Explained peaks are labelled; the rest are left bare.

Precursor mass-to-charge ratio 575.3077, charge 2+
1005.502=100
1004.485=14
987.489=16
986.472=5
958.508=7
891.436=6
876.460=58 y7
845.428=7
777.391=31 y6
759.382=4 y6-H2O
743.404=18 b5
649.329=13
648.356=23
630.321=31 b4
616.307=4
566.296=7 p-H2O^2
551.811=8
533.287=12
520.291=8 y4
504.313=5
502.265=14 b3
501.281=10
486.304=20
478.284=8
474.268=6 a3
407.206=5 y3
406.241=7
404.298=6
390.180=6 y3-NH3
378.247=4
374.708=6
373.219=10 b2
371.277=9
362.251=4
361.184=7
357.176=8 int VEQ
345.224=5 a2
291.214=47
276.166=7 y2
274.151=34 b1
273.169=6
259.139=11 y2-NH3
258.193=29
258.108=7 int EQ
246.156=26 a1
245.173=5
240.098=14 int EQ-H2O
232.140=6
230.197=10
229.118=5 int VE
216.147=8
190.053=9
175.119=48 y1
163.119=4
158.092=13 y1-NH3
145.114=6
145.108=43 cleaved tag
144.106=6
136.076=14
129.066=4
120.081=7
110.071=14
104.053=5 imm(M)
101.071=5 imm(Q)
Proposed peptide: [iTRAQ4plex]-EVEQLMTR (99%)
Chemical formula: C45[13C]3H84N13[15N]O16S
Matched intensity: 47%
Protein: IQ motif and ankyrin repeat domain-containing protein 1 (Iqank1, Q3TYL0)
Protein positions: 157-164
Species: Mus musculus
Stretches of unproven order: none

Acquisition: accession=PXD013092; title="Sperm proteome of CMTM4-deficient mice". The sample was prepared from Mus musculus. The enzyme used for digestion was trypsin. The mass spectrometer was Q Exactive.